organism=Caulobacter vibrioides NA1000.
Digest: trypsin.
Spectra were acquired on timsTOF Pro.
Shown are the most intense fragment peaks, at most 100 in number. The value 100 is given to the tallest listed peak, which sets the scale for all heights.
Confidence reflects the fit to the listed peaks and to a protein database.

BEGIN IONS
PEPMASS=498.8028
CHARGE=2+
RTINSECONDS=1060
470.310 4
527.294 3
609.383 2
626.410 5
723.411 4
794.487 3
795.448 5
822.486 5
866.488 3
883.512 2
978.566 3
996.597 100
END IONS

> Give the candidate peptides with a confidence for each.
LAADRPVVR
Estimated confidence: confident, 99%

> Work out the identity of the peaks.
[(470.310, "y4"), (527.294, "b5"), (609.383, "y5-NH3"), (626.410, "y5"), (723.411, "b7"), (794.487, "a8"), (795.448, "y7-NH3"), (822.486, "b8"), (866.488, "y8-NH3"), (883.512, "y8"), (996.597, "precursor")]

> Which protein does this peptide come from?
dTDP-4-dehydrorhamnose reductase (CCNA_01198, A0A0H3C6R2), residues 170 to 178.